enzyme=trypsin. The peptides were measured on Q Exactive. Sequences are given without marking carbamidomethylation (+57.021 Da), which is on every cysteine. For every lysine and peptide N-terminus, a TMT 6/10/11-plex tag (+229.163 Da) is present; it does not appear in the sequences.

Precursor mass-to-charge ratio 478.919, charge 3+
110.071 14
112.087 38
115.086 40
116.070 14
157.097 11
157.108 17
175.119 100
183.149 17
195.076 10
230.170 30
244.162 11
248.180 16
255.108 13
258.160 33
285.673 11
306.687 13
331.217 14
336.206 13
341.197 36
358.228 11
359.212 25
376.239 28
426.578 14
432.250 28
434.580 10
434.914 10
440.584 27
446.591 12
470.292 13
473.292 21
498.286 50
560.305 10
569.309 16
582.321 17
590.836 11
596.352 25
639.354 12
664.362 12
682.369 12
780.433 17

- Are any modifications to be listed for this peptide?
  Yes, it bears phosphorylation on S4.

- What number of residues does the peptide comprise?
  Residues: 9.

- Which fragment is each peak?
  y1 175.119
b2-NH3 498.286
immonium R-NH3 112.087
b4-H3PO4++ 341.197
b2++ 258.160
whole tag 230.170
b1 359.212
y1-H2O 157.108
a1 331.217
b3++ 306.687
y5-NH3 639.354

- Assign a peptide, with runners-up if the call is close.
  * ERPS(+79.97)PIRDR [99%]

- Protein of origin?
  RNA-binding protein 15 (RBM15, Q96T37), residues 697 to 705.

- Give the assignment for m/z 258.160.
  For m/z 258.160, the assignment is b2++: the first 2 residues (ER), charge 2+.

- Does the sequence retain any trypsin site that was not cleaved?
  Yes: after R7 (1 in all).